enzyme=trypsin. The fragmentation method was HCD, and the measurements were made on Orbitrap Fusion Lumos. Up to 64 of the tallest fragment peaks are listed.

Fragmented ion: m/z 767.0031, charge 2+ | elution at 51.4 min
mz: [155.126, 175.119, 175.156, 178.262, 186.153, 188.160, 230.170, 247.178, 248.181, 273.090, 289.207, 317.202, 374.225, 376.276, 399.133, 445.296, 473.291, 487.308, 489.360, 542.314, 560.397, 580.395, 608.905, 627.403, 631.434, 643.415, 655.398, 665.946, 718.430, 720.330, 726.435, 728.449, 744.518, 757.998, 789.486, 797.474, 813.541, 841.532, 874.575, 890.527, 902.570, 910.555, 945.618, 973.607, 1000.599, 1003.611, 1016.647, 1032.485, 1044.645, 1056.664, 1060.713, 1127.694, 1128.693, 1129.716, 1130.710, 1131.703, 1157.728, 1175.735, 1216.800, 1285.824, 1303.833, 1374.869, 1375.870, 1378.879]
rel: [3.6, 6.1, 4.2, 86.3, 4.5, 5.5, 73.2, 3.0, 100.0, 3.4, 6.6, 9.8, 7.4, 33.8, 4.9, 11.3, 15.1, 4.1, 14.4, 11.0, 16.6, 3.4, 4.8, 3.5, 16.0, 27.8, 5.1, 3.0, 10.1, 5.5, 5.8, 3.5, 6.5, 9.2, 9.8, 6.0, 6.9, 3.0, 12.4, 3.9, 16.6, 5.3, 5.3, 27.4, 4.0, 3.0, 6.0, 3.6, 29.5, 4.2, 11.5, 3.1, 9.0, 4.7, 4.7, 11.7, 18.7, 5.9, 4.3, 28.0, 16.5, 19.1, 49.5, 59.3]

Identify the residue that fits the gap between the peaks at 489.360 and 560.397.
Delta = 71.037; match: alanine (A) (residue mass 71.037).

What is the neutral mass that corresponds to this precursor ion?
Using (m/z − 1.00728) × 2, the mass is 1531.992 Da.

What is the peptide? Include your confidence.
* (+229.16)-SGLEK(+229.16)AIK(+229.16) (almost certain)

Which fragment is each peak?
376.276 -> y1 | 489.360 -> y2 | 560.397 -> y3 | 580.395 -> y6^2 | 1216.800 -> y7 | 608.905 -> y7^2 | 317.202 -> b1 | 374.225 -> b2 | 487.308 -> b3 | 973.607 -> b5 | 1044.645 -> b6 | 1157.728 -> b7 | 289.207 -> a1 | 945.618 -> a5 | 1016.647 -> a6 | 757.998 -> parent-H2O^2 | 230.170 -> intact tag